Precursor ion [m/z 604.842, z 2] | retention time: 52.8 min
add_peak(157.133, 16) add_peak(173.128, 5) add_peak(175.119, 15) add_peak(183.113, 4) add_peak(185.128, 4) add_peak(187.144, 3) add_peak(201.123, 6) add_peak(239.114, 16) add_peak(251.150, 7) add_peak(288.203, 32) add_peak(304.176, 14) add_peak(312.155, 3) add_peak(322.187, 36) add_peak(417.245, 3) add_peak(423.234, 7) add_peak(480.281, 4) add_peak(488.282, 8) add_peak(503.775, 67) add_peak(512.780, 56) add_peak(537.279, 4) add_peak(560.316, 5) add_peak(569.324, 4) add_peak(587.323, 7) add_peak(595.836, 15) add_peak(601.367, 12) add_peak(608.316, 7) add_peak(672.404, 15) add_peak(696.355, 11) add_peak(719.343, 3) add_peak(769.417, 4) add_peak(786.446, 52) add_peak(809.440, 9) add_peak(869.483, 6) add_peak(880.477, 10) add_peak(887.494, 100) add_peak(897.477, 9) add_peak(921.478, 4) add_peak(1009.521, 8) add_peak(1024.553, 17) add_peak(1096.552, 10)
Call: ALHTNALAELR
Confidence: 99%
Elemental formula: C52H89N17O16
Source protein: Platelet glycoprotein V (Gp5, Q9QZU3)
Protein's organism: Mus musculus
Termini: one end was not made by the enzyme
Order taken from the database: none
Assigned peaks: a2 157.13 | y1 175.12 | b2 185.13 | int. HT 239.11 | int. LH 251.15 | y2 288.20 | b3-H2O 304.18 | b3 322.19 | y3 417.25 | b4 423.23 | y4 488.28 | y9-H2O²⁺ 503.78 | y9²⁺ 512.78 | b5 537.28 | y10-H2O²⁺ 560.32 | y10²⁺ 569.32 | precursor-H2O²⁺ 595.84 | y5 601.37 | b6 608.32 | y6 672.40 | y7-NH3 769.42 | y7 786.45 | y8-H2O 869.48 | y8 887.49 | b9 921.48 | y9 1024.55

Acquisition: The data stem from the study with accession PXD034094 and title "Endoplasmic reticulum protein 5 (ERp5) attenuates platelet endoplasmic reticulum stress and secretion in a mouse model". The material is from Mus musculus. Sample conditions: genotype: wild type; material: platelet releasate; treatment: thrombin 0.5 U/ml; time: 5 min; sex: male. Peptides were generated by digestion with trypsin. Precursors were fragmented using HCD; instrument: Q Exactive HF.